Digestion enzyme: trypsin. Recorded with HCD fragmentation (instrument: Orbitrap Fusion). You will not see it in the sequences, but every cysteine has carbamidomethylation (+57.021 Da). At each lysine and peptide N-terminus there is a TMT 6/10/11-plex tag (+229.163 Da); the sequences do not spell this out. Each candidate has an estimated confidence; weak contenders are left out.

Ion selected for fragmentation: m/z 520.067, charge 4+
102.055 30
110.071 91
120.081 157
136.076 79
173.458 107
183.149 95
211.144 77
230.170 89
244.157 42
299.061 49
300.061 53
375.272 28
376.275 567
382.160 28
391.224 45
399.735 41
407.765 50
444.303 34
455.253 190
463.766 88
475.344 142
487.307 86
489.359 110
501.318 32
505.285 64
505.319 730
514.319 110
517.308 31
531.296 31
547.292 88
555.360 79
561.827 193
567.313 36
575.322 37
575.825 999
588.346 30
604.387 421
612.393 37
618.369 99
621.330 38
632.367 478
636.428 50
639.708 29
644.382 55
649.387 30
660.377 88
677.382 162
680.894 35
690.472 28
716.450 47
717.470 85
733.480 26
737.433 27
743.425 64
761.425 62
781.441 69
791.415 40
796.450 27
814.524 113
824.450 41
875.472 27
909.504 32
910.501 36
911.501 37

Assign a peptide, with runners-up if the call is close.
* TLAEHQQLIPLVEK (secure)

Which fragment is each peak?
immonium E = 102.055, immonium H = 110.071, int. IP-28 = 183.149, int. IP = 211.144, intact tag = 230.170, y2-18^2 = 244.157, y1 = 376.275, b5^2 = 391.224, y5^2 = 407.765, b2 = 444.303, b6^2 = 455.253, y2-18 = 487.307, y2 = 505.319, b8-17^2 = 567.313, b8^2 = 575.825, y3 = 604.387, b9^2 = 632.367, b4 = 644.382, b10^2 = 680.894, y4 = 717.470, b11^2 = 737.433, b5 = 781.441, y5 = 814.524, b6 = 909.504, b6 iso1 = 910.501, b6 iso2 = 911.501

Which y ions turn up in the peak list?
y1, y2, y3, y4 and y5.